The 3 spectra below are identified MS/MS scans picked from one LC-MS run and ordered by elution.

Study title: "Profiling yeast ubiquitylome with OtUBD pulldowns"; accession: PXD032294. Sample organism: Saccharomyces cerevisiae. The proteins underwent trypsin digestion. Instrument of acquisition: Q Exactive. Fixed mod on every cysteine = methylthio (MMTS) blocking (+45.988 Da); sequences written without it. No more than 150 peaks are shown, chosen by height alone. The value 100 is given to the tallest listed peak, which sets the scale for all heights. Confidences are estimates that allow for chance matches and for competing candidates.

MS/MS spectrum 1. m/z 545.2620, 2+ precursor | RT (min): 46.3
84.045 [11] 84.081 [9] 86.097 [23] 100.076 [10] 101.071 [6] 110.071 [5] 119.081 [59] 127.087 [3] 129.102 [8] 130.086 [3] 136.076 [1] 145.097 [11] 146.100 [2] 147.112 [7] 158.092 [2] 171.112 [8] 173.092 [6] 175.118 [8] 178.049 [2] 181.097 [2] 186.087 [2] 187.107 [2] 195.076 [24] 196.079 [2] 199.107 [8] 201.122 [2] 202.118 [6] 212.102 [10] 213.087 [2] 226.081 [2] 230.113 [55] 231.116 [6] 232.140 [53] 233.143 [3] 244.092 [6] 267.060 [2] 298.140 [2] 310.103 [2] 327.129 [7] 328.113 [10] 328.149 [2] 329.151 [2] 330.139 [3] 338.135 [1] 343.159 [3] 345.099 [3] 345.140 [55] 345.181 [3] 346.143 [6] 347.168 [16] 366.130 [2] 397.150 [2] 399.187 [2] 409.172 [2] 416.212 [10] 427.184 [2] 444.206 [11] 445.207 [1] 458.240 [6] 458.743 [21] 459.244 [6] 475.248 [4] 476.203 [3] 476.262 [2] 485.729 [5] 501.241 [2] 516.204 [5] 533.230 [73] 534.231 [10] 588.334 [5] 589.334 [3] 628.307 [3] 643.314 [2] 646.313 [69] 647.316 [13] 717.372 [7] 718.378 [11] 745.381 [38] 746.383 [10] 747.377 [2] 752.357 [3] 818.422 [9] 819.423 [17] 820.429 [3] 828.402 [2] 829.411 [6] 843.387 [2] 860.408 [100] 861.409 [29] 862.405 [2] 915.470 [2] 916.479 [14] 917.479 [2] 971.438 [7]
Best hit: TQDVLGEN(+0.98)GR
Estimated probability: 99%
Formula: C43H72N14O19; Monoisotopic mass: 1088.5098 Da; Intensity explained: 68%; Bonds covered: 8 of 9; Protein's organism: Saccharomyces cerevisiae; Order taken from the database: T1-Q2
Matched peaks:
84.045	immonium E-H2O
86.097	immonium L/I
101.071	immonium Q
158.092	y1-NH3
171.112	internal-LG
175.118	y1
202.118	a2
212.102	b2-H2O
213.087	b2-NH3
230.113	b2
231.116	b2 iso1
232.140	y2
233.143	y2 iso1
244.092	internal-QD
327.129	b3-H2O
328.113	b3-NH3
330.139	y3-NH3
343.159	internal-QDV
345.140	b3
346.143	b3 iso1
347.168	y3
416.212	a4
427.184	b4-NH3
444.206	b4
445.207	b4 iso1
476.203	y4
485.729	y9-H2O++
516.204	y5-NH3
533.230	y5
534.231	y5 iso1
628.307	y6-H2O
646.313	y6
647.316	y6 iso1
745.381	y7
746.383	y7 iso1
843.387	y8-NH3
860.408	y8
861.409	y8 iso1
862.405	y8 iso2
971.438	y9-NH3

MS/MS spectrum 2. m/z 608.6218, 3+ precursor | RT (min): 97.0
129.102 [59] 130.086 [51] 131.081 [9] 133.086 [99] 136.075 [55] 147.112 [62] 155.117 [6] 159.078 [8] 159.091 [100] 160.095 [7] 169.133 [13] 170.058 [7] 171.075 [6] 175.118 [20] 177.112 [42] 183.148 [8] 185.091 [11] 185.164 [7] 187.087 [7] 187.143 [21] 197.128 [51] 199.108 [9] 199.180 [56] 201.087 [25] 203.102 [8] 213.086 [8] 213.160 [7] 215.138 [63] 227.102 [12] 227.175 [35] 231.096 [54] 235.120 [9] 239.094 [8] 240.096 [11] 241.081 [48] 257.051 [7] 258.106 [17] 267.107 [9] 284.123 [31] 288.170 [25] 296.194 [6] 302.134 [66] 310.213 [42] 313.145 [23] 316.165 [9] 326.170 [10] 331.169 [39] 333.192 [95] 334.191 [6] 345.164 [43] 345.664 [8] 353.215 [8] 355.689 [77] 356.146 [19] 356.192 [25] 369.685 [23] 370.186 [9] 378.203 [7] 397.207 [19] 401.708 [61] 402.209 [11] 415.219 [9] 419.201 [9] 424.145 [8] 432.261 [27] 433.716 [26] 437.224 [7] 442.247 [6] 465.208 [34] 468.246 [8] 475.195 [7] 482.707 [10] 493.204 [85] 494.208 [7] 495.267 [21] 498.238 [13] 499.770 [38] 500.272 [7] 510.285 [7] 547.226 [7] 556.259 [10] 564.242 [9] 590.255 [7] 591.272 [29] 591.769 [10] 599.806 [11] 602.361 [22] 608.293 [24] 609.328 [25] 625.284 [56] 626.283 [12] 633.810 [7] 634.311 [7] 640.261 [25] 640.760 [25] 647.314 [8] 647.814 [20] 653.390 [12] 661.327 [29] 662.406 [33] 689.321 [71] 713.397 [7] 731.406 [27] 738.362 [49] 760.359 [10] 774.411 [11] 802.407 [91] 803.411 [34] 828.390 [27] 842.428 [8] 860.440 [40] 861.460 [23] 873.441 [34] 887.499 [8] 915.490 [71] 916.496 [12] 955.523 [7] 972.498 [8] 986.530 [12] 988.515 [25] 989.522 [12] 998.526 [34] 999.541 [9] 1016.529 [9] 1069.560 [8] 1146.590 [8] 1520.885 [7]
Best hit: FDRHS(+79.97)IQEEGLVWK
Estimated probability: 99%
Formula: C79H119N22O26P; Monoisotopic mass: 1822.8403 Da; Intensity explained: 29%; Bonds covered: 10 of 13; Protein's organism: Saccharomyces cerevisiae; Order taken from the database: F1-R3, S5-I6
Matched peaks:
129.102	y1-H2O
130.086	y1-NH3
147.112	y1
159.091	immonium W
160.095	immonium W iso1
313.145	b5-H3PO4++
316.165	y2-NH3
333.192	y2
369.685	b6-H3PO4++
370.186	b6-H3PO4++ iso1
419.201	b3
432.261	y3
433.716	b7-H3PO4++
482.707	b7++
498.238	b8-H3PO4++
547.226	b8++
556.259	b4
591.272	b10-H3PO4++
591.769	b10-H3PO4++ iso1
602.361	y5
625.284	b5-H3PO4
626.283	b5-H3PO4 iso1
640.261	b10++
640.760	b10++ iso1
647.814	b11-H3PO4++
713.397	y6-H2O
731.406	y6
738.362	b6-H3PO4
842.428	y7-H2O
860.440	y7
988.515	y8
989.522	y8 iso1

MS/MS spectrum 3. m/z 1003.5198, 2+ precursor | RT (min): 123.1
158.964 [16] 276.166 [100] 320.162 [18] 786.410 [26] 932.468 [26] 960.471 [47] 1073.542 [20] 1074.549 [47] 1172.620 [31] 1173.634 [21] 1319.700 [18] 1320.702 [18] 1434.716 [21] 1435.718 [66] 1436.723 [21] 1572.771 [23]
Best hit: YVGIHDFVISSPQGLDTR at M+2
Estimated probability: 90%
Formula: C90H138N24O28; Monoisotopic mass: 2003.0112 Da; Intensity explained: 87%; Bonds covered: 8 of 17; Protein's organism: Saccharomyces cerevisiae; Order taken from the database: Y1-G3, I4-H5, P12-D16, T17-R18
Matched peaks:
276.166	y2
320.162	b3
786.410	y7
960.471	y9
1073.542	y10
1074.549	y10 iso1
1172.620	y11
1173.634	y11 iso1
1319.700	y12
1320.702	y12 iso1
1434.716	y13
1435.718	y13 iso1
1436.723	y13 iso2